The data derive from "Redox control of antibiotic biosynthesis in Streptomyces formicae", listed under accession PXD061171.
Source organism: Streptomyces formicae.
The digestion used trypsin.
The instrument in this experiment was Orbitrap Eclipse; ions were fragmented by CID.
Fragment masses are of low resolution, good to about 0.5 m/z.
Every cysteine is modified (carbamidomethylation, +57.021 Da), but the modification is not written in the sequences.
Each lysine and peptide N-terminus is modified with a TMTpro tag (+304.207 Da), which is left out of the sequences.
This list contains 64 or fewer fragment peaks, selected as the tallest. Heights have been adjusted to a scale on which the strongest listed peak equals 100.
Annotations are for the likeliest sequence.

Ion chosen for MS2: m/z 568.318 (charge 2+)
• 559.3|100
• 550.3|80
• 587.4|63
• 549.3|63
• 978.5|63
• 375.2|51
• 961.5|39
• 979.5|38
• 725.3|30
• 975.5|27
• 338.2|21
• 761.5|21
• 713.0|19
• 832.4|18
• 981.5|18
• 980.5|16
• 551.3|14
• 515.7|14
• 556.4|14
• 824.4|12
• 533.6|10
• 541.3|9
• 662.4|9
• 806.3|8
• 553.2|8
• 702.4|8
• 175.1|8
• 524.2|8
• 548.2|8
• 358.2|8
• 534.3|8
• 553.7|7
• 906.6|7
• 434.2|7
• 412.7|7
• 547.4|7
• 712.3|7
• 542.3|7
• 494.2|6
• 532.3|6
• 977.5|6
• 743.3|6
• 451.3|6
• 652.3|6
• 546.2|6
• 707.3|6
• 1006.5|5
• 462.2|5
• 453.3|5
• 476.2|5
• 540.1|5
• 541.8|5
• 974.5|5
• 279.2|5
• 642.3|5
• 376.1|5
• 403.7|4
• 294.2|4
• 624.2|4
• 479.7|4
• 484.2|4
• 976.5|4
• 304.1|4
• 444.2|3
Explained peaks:
  559.3 precursor-18^2
  587.4 y5
  549.3 b2
  375.2 y3
  961.5 b6
  761.5 b4
  832.4 b5
  662.4 b3
  702.4 y6
  175.1 y1
  358.2 y3-17
  434.2 b1
  743.3 b4-18
  376.1 y3 M+1
  294.2 y5^2
  304.1 y2
Sequences that fit:
1. EDLVAER - confident
Mods: only the fixed ones | Formula: C42[13C]7H83N11[15N]2O17 | Calculated mass: 1134.6205 Da | Explained intensity: 42% | Cleavages seen: 6 of 6 | Order not fixed by the main ion series: none